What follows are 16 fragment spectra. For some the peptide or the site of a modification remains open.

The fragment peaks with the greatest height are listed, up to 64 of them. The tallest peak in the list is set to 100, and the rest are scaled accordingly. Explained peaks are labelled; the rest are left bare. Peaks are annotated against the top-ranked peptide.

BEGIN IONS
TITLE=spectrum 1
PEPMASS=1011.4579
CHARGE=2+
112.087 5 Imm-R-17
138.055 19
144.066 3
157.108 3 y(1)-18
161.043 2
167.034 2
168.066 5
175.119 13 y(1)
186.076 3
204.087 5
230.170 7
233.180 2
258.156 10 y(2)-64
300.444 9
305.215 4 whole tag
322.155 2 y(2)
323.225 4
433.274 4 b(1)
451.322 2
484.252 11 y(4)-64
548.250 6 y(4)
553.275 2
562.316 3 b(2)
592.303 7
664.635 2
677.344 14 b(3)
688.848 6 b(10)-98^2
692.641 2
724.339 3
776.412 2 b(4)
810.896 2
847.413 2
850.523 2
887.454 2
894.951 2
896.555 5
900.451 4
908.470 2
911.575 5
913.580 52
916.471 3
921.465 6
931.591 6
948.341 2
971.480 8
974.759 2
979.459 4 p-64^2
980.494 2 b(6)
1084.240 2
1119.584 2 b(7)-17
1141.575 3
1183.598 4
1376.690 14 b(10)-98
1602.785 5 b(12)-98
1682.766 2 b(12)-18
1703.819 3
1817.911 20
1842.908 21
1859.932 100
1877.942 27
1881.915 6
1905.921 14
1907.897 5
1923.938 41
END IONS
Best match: [+304.2071]-QEDVGFRGNS[+79.9663]PEM[+15.9949]R
Match probability: 90%
Calculated monoisotopic mass: 2020.8998 Da | Mass error: +0.7 ppm | Explained intensity: 20% | Backbone bonds with an ion: 8 of 13

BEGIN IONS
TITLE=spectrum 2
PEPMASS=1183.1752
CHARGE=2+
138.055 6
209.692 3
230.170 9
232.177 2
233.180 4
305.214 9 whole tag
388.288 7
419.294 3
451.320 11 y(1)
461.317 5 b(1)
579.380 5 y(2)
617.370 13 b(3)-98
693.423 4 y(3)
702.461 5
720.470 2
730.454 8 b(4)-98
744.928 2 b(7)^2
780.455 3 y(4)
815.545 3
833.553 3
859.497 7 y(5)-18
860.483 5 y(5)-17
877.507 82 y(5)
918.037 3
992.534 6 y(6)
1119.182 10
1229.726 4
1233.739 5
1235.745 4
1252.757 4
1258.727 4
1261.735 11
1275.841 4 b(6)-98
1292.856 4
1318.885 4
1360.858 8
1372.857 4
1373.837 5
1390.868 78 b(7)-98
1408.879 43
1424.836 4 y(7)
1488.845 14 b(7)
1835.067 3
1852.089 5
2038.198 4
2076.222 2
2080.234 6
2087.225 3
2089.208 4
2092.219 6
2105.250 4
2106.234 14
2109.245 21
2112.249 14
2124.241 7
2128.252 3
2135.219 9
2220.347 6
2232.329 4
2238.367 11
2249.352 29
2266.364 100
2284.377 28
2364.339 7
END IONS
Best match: [+304.2071]-RSS[+79.9663]IIK[+304.2071]DPSNQK[+304.2071]
Match probability: 65%
Competing matches: [+304.2071]-RS[+79.9663]SIIK[+304.2071]DPSNQK[+304.2071] 35%
Same sequence; the site is what is uncertain.

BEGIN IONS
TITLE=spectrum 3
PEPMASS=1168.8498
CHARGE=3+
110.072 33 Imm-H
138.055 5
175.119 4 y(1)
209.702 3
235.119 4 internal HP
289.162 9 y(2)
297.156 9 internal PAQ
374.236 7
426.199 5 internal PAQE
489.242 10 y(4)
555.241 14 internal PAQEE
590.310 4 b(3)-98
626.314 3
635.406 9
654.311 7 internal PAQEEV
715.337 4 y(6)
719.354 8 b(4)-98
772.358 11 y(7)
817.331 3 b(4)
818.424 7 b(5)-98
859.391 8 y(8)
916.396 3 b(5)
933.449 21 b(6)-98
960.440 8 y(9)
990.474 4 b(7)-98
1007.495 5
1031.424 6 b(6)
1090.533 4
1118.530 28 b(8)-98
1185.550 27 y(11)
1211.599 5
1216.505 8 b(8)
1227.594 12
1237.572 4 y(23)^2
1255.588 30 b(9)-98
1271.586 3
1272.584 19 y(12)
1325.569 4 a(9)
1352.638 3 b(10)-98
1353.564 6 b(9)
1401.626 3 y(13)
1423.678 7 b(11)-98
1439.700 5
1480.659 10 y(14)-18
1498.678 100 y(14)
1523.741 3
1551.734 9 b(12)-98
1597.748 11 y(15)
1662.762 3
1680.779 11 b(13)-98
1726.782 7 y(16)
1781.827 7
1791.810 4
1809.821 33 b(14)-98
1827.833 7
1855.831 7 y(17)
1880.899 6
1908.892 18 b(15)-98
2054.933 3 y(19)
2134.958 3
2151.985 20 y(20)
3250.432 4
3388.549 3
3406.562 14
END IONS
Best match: [+304.2071]-S[+79.9663]SEEVDGQHPAQEEVPESPQTSGPEAENR
Match probability: 90%
Competing matches: [+304.2071]-SS[+79.9663]EEVDGQHPAQEEVPESPQTSGPEAENR 5%
Same sequence; the site is what is uncertain.
Calculated monoisotopic mass: 3503.5286 Da | Mass error: -0.3 ppm | Explained intensity: 83% | Backbone bonds with an ion: 20 of 28

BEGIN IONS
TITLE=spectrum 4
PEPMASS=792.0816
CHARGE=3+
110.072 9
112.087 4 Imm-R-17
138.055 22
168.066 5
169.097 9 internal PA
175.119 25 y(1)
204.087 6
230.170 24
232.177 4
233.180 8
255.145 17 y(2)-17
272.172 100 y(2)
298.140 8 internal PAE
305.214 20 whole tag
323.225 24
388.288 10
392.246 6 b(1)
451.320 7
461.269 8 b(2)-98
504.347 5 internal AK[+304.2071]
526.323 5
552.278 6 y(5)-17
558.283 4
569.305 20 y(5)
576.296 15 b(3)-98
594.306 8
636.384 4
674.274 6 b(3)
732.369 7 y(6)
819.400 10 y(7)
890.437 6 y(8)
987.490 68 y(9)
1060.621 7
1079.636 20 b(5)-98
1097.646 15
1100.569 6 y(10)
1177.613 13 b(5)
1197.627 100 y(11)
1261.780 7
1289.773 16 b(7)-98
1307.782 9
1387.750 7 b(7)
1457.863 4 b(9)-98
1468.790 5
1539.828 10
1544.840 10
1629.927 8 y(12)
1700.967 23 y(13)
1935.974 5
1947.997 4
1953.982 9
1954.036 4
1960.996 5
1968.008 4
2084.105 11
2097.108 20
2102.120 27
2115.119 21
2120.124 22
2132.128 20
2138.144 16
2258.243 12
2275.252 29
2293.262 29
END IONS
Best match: [+304.2071]-SS[+79.9663]DAK[+304.2071]PLPASYPAEPR
Match probability: 95%
Calculated monoisotopic mass: 2373.2227 Da | Mass error: +0.1 ppm | Explained intensity: 55% | Backbone bonds with an ion: 12 of 15

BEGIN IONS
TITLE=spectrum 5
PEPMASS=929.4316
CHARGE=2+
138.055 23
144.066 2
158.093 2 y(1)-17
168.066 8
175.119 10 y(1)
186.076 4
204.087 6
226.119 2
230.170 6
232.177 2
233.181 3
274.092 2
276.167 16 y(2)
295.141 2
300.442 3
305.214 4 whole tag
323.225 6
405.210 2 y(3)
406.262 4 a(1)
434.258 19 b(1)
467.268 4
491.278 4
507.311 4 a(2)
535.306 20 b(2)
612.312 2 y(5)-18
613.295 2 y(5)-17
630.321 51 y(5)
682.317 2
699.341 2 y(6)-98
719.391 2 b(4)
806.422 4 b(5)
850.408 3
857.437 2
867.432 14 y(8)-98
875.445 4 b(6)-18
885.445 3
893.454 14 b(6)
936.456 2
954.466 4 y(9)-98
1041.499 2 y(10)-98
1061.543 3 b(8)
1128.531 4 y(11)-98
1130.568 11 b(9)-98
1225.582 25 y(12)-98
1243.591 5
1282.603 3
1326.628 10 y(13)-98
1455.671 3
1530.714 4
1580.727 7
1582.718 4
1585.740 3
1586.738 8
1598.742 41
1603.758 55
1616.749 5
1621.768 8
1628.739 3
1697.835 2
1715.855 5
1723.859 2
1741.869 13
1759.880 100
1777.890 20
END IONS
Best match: [+304.2071]-ETPSSSPAS[+79.9663]PQETR
Match probability: 99%
Calculated monoisotopic mass: 1856.8478 Da | Mass error: +0.5 ppm | Explained intensity: 38% | Backbone bonds with an ion: 10 of 13

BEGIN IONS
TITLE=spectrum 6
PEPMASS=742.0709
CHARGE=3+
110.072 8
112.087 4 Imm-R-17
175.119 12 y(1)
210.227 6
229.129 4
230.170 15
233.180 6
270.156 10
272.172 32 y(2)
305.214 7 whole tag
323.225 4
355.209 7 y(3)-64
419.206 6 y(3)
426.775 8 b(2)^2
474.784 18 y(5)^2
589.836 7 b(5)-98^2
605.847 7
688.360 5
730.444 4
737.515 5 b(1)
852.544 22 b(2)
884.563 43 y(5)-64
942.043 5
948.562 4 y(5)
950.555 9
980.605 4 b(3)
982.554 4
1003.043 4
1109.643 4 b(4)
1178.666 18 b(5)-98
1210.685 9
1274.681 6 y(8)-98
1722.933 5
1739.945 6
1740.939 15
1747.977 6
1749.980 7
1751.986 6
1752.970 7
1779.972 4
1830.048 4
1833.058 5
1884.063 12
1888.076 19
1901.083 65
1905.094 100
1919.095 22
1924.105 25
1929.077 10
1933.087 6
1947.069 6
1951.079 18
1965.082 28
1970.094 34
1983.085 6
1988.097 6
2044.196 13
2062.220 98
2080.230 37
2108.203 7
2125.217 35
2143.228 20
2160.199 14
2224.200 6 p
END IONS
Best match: [+304.2071]-K[+304.2071]DQES[+79.9663]PK[+304.2071]M[+15.9949]PR
Match probability: 99%
Calculated monoisotopic mass: 2223.1904 Da | Mass error: +0.2 ppm | Explained intensity: 22% | Backbone bonds with an ion: 8 of 9

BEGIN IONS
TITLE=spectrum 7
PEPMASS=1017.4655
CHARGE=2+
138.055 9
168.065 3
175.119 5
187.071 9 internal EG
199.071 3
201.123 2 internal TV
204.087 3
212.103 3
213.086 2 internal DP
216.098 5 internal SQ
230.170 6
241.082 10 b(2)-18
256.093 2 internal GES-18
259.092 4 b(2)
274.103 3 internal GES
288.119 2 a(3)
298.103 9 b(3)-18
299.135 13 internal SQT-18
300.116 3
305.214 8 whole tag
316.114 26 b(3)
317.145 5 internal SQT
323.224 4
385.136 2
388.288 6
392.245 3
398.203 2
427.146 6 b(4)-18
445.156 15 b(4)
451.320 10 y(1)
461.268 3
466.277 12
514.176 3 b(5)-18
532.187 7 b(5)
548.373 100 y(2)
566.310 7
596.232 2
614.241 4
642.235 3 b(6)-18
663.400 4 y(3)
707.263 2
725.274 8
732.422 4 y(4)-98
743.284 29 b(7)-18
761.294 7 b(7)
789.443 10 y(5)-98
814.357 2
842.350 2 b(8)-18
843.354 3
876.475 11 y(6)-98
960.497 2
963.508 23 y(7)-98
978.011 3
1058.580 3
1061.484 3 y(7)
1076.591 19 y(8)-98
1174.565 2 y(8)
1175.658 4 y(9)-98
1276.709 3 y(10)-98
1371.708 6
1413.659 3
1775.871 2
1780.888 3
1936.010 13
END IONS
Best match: [+42.0106]-SEGESQTVLSSGS[+79.9663]DPK[+304.2071]
Match probability: 95%
Calculated monoisotopic mass: 2032.9163 Da | Mass error: +0.1 ppm | Explained intensity: 74% | Backbone bonds with an ion: 10 of 15

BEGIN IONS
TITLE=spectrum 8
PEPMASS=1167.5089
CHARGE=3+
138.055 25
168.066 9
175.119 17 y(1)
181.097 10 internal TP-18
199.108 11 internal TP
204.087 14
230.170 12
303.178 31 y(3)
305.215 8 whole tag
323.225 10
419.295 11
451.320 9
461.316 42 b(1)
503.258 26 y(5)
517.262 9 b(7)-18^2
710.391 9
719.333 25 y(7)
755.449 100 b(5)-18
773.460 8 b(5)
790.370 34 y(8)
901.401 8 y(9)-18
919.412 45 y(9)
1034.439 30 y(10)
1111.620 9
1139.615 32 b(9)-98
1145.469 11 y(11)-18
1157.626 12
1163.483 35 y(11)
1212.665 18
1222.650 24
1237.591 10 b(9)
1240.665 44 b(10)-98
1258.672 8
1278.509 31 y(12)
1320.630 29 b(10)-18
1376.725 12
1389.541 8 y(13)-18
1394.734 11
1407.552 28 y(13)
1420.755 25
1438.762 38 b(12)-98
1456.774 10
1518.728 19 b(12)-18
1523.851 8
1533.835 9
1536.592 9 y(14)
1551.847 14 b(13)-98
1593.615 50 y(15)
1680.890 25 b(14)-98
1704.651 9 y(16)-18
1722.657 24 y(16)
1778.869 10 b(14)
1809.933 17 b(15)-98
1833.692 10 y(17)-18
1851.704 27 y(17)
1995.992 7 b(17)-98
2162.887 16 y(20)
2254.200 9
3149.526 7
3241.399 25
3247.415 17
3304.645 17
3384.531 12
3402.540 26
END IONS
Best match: [+304.2071]-RPGASPT[+79.9663]GETPTIEEGEEDEDEASEAEGAR
Match probability: 45%
Competing matches: [+304.2071]-RPGASPTGET[+79.9663]PTIEEGEEDEDEASEAEGAR 30%; [+304.2071]-RPGAS[+79.9663]PTGETPTIEEGEEDEDEASEAEGAR 20%
Same sequence; the site is what is uncertain.

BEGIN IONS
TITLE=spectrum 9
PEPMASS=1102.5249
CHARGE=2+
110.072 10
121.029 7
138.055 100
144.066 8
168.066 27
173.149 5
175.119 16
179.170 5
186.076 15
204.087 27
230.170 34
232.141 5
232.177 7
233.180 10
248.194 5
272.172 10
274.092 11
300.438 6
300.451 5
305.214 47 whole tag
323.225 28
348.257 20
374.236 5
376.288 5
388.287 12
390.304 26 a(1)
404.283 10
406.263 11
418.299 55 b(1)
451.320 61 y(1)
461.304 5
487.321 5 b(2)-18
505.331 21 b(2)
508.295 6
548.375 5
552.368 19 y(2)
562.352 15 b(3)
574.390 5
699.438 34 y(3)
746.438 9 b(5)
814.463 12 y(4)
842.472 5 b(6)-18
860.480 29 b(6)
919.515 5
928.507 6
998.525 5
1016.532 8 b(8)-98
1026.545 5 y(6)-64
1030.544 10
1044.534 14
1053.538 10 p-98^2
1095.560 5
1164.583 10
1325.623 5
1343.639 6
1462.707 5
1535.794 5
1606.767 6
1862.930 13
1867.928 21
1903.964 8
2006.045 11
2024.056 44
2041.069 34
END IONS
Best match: [+304.2071]-LSGPSNSS[+79.9663]M[+15.9949]EDFTK[+304.2071]
Match probability: 65%
Competing matches: [+304.2071]-LSGPSNS[+79.9663]SM[+15.9949]EDFTK[+304.2071] 35%
Same sequence; the site is what is uncertain.

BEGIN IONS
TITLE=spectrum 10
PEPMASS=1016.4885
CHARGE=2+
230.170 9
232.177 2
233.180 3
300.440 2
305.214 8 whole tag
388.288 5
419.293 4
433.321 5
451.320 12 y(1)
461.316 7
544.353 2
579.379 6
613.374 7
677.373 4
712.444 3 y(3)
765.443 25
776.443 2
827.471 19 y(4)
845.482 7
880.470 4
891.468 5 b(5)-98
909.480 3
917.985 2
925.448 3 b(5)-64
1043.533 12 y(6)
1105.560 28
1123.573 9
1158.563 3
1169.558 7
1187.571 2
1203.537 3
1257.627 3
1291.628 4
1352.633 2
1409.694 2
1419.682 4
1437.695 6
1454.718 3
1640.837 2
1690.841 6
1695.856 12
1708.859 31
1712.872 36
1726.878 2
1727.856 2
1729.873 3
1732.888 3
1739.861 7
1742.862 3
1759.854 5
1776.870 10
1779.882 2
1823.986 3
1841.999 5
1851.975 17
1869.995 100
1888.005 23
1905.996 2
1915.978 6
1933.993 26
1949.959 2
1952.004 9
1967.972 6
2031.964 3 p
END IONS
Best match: [+304.2071]-EM[+15.9949]RAT[+79.9663]SEDFNK[+304.2071]
Match probability: 65%
Competing matches: [+304.2071]-EM[+15.9949]RATS[+79.9663]EDFNK[+304.2071] 25%
Same sequence; the site is what is uncertain.

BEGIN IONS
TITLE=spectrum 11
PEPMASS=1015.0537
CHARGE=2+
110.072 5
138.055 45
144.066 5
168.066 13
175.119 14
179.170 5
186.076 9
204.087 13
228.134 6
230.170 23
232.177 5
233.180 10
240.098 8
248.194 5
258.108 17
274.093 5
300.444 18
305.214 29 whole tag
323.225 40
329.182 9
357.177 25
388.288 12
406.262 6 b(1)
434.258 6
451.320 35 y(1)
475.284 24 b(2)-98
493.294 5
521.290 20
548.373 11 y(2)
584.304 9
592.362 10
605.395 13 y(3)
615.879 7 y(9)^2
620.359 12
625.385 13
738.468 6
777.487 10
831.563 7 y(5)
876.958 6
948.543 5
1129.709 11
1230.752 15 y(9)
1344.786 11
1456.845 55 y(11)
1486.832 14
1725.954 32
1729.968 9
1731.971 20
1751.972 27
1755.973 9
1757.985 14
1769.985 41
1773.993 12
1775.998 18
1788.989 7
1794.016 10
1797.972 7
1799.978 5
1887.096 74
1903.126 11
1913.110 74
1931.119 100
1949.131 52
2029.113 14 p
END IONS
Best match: [+304.2071]-TS[+79.9663]PEGARDLLGPK[+304.2071]
Match probability: 90%
Calculated monoisotopic mass: 2028.0902 Da | Mass error: +1.3 ppm | Explained intensity: 19% | Backbone bonds with an ion: 7 of 12

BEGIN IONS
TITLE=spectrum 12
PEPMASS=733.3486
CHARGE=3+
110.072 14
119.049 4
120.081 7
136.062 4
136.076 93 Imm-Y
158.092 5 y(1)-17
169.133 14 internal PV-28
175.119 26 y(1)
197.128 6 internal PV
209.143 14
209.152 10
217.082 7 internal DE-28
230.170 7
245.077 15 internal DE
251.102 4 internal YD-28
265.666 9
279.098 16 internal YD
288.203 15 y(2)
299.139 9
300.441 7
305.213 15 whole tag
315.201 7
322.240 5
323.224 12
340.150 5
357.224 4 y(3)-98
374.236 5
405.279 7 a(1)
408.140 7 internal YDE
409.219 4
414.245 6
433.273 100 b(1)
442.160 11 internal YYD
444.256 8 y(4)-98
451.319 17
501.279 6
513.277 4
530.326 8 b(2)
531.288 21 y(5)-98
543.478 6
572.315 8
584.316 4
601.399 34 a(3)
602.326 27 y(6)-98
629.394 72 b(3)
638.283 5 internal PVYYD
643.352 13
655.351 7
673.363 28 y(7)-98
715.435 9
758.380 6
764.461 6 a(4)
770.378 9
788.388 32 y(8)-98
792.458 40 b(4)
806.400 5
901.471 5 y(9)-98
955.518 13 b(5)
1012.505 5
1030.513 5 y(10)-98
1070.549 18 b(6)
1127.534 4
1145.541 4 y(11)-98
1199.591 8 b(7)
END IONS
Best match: [+304.2071]-QPVYYDELDAASSS[+79.9663]LR
Match probability: 75%
Competing matches: [+304.2071]-QPVYYDELDAASS[+79.9663]SLR 20%
Same sequence; the site is what is uncertain.

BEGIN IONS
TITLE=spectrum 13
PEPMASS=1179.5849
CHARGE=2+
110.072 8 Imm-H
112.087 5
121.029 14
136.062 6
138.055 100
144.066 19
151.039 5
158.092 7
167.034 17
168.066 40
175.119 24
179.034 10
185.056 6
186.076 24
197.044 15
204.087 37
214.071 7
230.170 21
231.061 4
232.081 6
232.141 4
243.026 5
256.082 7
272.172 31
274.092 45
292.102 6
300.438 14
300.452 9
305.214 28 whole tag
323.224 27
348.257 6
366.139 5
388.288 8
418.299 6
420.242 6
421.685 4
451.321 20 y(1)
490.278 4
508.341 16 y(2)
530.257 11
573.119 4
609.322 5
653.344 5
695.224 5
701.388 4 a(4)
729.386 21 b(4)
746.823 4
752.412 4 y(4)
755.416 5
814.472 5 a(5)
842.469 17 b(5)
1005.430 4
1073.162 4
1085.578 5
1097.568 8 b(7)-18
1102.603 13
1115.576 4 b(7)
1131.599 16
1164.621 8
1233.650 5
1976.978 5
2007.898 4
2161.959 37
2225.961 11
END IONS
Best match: [+304.2071]-GETHLWSPQVS[+79.9663]EDGK[+304.2071]
Match probability: 50%
Competing matches: [+304.2071]-GETHLWS[+79.9663]PQVSEDGK[+304.2071] 40%
Same sequence; the site is what is uncertain.

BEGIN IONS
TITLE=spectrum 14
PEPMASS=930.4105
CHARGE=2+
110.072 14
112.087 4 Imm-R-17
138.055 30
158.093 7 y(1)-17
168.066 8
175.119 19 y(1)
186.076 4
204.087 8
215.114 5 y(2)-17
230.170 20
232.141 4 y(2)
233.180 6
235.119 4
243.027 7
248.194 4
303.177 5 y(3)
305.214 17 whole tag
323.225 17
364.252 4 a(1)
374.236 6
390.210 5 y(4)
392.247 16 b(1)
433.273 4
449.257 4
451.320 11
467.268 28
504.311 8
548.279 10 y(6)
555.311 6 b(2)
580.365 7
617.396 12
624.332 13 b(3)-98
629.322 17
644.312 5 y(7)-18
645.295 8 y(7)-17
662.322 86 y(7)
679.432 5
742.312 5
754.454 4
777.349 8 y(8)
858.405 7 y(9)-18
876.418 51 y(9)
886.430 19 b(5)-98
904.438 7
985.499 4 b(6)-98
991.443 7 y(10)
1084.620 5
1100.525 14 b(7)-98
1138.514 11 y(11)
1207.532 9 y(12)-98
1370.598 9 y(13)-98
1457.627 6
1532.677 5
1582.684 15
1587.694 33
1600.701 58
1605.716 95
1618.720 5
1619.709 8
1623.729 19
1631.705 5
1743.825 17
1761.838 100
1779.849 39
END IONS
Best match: [+304.2071]-SYS[+79.9663]FDVDNGTSAGR
Match probability: 99%
Calculated monoisotopic mass: 1858.8059 Da | Mass error: +0.3 ppm | Explained intensity: 35% | Backbone bonds with an ion: 12 of 13

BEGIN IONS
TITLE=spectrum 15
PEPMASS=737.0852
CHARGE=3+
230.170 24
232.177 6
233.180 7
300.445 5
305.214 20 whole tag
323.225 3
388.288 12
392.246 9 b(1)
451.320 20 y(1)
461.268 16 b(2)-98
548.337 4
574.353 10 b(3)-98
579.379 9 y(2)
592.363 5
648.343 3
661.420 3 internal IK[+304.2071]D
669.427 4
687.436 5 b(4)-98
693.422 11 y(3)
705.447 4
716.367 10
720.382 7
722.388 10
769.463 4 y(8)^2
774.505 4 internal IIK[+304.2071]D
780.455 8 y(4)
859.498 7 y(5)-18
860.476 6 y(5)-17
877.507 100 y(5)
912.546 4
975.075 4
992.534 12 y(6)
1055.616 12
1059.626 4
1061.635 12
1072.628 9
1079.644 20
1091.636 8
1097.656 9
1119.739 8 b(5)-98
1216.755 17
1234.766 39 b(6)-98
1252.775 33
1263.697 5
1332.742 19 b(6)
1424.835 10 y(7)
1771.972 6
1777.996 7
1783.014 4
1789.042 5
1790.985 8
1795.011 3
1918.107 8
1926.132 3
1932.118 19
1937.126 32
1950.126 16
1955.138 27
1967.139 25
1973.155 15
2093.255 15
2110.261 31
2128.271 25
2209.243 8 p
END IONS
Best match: [+304.2071]-SS[+79.9663]IIK[+304.2071]DPSNQK[+304.2071]
Match probability: 98%
Calculated monoisotopic mass: 2208.2337 Da | Mass error: +0.0 ppm | Explained intensity: 40% | Backbone bonds with an ion: 9 of 10

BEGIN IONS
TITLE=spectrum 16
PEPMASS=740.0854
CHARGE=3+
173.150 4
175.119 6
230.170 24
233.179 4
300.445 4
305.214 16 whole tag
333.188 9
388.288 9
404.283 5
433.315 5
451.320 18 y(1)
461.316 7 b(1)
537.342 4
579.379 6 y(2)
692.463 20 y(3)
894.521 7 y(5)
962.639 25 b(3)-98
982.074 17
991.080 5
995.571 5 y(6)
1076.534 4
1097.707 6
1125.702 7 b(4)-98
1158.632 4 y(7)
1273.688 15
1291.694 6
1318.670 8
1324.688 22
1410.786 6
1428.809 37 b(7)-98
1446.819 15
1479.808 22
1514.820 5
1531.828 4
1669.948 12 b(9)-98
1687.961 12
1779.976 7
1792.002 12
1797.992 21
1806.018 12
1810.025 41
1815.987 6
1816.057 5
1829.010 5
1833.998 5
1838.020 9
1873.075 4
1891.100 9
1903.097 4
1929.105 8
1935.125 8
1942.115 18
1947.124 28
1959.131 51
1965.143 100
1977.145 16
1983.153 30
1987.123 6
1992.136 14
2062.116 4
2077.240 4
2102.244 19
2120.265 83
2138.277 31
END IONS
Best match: [+304.2071]-RK[+304.2071]S[+79.9663]YTSDLQK[+304.2071]
Match probability: 99%
Calculated monoisotopic mass: 2217.2340 Da | Mass error: +0.2 ppm | Explained intensity: 17% | Backbone bonds with an ion: 7 of 9

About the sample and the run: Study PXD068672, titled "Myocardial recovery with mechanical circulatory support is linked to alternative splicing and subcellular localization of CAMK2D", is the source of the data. Organism: Homo sapiens. The study looks for molecular signatures of myocardial recovery after left ventricular assist device (LVAD) support in heart failure. Paired pre- and post-LVAD left ventricular samples from responders and non-responders, plus non-failing control hearts, were profiled by TMTpro quantitative proteomics and phosphoproteomics. Digestion enzyme: trypsin. The peptides were measured on Q Exactive HF-X. Fragment peaks have been charge-reduced to 1+ wherever their charge could be determined.